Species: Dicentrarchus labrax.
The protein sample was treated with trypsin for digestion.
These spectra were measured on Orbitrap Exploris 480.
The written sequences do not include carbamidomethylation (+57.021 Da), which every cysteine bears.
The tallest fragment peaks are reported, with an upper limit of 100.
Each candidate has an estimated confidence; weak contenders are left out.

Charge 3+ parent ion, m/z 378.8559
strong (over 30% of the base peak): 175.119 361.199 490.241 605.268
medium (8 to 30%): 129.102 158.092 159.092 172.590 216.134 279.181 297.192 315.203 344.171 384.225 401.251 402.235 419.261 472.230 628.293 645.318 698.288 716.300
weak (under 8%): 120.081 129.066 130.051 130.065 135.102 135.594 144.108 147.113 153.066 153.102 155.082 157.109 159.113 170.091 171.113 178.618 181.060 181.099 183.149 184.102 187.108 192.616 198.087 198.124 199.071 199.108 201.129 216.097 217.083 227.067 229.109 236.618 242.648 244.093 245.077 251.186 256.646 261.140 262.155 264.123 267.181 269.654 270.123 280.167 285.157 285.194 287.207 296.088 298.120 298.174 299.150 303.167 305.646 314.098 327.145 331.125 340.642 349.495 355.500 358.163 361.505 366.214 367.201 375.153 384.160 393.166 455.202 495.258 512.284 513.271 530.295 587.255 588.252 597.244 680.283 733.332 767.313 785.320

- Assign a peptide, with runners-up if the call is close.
  #1 KSVSQDEWR - 0.99

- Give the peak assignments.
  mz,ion
157.109,y1-H2O
158.092,y1-NH3
159.092,imm. W
159.113,internal SV-CO
172.590,y2-NH3++
175.119,y1
187.108,internal SV
192.616,b4-H2O++
198.087,internal SQ-H2O
198.124,b2-H2O
199.108,b2-NH3
216.097,internal SQ
216.134,b2
217.083,internal DE-CO
227.067,internal DE-H2O
236.618,y3-H2O++
244.093,internal QD
245.077,internal DE
256.646,b5-H2O++
287.207,a3
297.192,b3-H2O
298.174,b3-NH3
315.203,b3
331.125,internal SQD
344.171,y2-NH3
358.163,y5-H2O++
361.199,y2
384.225,b4-H2O
402.235,b4
472.230,y3-H2O
490.241,y3
512.284,b5-H2O
513.271,b5-NH3
530.295,b5
587.255,y4-H2O
605.268,y4
628.293,b6-NH3
645.318,b6
716.300,y5-NH3
733.332,y5

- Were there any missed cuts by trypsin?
  1 found, after K1.

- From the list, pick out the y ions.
  y1, y2, y3, y4 and y5.